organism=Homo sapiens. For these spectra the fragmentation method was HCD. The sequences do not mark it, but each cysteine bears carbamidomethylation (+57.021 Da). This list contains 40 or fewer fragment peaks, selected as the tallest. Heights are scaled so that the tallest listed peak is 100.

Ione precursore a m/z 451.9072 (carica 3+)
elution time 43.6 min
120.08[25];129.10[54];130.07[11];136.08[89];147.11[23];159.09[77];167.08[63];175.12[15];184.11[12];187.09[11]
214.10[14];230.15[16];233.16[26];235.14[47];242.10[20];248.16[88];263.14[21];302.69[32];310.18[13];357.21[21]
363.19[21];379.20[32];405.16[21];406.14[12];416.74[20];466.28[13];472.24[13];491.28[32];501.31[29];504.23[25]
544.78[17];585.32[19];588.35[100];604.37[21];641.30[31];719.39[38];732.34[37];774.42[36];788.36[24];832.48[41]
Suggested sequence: QMYVLDIKDTK (confident, 99%)
Mods: none
Share of listed intensity explained: 57%
Backbone bonds with an ion: 8 of 10
Species: Homo sapiens
Order not fixed by the main ion series: Q1-Y3
Fragment annotation:
120.08[25] ?;129.10[54] y1-H2O;130.07[11] ?;136.08[89] imm. Y;147.11[23] y1;159.09[77] ?;167.08[63] ?;175.12[15] ?;184.11[12] ?;187.09[11] ?
214.10[14] ?;230.15[16] y2-H2O;233.16[26] ?;235.14[47] internal YV-CO;242.10[20] b2-H2O;248.16[88] y2;263.14[21] internal YV;302.69[32] y5++;310.18[13] ?;357.21[21] internal DIK
363.19[21] y3;379.20[32] ?;405.16[21] b3-H2O;406.14[12] b3-NH3;416.74[20] y7++;466.28[13] y8++;472.24[13] internal DIKD;491.28[32] y4;501.31[29] ?;504.23[25] b4-H2O
544.78[17] b9-H2O++;585.32[19] ?;588.35[100] ?;604.37[21] y5;641.30[31] ?;719.39[38] y6;732.34[37] b6-H2O;774.42[36] ?;788.36[24] ?;832.48[41] y7